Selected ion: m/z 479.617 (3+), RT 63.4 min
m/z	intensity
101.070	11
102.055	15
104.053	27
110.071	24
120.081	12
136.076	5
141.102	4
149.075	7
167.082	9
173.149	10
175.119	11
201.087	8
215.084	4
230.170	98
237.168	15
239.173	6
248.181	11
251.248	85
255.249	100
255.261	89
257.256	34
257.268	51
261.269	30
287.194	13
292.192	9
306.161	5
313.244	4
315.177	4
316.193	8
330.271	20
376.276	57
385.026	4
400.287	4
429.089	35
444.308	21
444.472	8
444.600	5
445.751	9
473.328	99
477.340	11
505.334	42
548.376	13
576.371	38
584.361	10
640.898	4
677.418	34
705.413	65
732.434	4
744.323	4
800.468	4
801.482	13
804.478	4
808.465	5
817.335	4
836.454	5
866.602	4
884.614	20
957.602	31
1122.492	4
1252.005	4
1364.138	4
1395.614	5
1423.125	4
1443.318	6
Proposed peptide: K[TMT6plex]FAEMQPK[TMT6plex]
Probability: 90%
Chemical formula: C60[13C]8H111N13[15N]2O16S
Theoretical neutral mass: 1435.8263 Da
Explained intensity: 44%
Bond coverage: 6 of 7
Source protein: Eukaryotic translation elongation factor 1 gamma (A0A3Q2GQB4)
Species: Cyprinodon variegatus
Precursor neutral mass: 1435.829 Da
Stretches of unproven order: K1-F2
Ion assignments:
m/z 101.07: Q immonium
m/z 102.06: E immonium
m/z 104.05: M immonium
m/z 120.08: F immonium
m/z 230.17: intact tag
m/z 237.17: y2++
m/z 330.27: a1
m/z 376.28: y1
m/z 473.33: y2
m/z 477.34: a2
m/z 505.33: b2
m/z 548.38: a3
m/z 576.37: b3
m/z 584.36: y3-NH3
m/z 677.42: a4
m/z 705.41: b4
m/z 732.43: y4
m/z 808.47: a5
m/z 836.45: b5

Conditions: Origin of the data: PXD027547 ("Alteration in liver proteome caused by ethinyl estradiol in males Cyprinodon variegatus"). Taxonomy: Cyprinodon variegatus. Liver proteins extracted in urea/thiourea/CHAPS by sonication, acetone precipitated, trypsin digested, TMT10-plex labelled, pooled, high-pH reversed-phase fractionated into 8 fractions; nanoLC (EASY-nLC) ESI-MS/MS on LTQ Orbitrap Elite. Sample conditions: run type: fraction series; material: liver; sex: male; TMT mix: 5 ethinyl estradiol 100 ng/L pools and 5 solvent control (DMSO) pools; time: 7 days exposure. The protein sample was treated with trypsin for digestion. The mass spectrometer used for acquisition was LTQ Orbitrap Elite.